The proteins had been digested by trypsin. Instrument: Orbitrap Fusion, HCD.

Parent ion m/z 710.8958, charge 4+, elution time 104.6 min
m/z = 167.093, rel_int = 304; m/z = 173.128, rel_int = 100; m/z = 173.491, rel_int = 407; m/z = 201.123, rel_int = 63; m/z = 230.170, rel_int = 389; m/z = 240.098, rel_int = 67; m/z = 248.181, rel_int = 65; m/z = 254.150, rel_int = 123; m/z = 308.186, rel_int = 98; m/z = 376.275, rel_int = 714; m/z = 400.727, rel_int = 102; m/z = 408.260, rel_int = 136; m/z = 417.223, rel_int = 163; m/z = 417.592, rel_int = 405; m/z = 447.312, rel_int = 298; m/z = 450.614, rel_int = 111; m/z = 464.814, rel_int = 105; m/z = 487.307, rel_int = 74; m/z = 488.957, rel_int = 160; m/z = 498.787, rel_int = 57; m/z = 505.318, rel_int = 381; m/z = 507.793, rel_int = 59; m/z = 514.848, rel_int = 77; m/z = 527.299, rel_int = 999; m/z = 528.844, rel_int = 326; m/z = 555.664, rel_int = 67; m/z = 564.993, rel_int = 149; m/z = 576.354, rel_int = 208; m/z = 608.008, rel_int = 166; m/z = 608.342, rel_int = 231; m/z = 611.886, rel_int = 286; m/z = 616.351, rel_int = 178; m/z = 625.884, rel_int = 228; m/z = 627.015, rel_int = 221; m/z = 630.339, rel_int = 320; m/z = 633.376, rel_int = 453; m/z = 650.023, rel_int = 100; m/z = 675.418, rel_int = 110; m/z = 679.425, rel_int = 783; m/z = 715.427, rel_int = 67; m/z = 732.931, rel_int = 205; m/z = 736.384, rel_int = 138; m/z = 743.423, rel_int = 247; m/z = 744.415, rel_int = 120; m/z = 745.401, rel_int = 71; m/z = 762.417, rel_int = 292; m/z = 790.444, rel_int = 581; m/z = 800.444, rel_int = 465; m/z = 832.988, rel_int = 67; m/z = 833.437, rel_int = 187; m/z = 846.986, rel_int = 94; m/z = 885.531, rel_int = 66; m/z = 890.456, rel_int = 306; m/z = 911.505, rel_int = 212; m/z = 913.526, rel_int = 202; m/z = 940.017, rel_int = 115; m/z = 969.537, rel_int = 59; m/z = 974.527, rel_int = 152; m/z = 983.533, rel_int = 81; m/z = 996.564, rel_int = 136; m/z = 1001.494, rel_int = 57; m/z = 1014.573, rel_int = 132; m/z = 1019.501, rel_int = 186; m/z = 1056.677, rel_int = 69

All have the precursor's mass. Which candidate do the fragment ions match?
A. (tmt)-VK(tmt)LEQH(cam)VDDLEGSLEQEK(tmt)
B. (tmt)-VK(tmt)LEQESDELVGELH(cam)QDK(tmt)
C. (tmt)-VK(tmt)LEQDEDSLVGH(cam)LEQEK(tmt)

The answer is A, (tmt)-VK(tmt)LEQH(cam)VDDLEGSLEQEK(tmt). Matching the b and y ions to the spectrum gives 22 for A, 5 for B and 8 for C.

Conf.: 90%
Identified fragments:
ion	m/z
y1	376.275
y2	505.318
y3	633.376
y4	762.417
b4^2+	464.814
b5	1056.677
b5^2+	528.844
b6^2+	625.884
b6^3+	417.592
b7^2+	675.418
b7^3+	450.614
b8^2+	732.931
b8^3+	488.957
b9^2+	790.444
b9^3+	527.299
b10^2+	846.986
b10^3+	564.993
b11^2+	911.505
b11^3+	608.008
b12^2+	940.017
b12^3+	627.015
b13^2+	983.533
y2-18	487.307
y3-17	616.351
y3-18^2+	308.186
y4-18	744.415
b13-18^2+	974.527
internal SL-28	173.128
internal SL	201.123
cleaved tag	230.170
b11^3+ 13C	608.342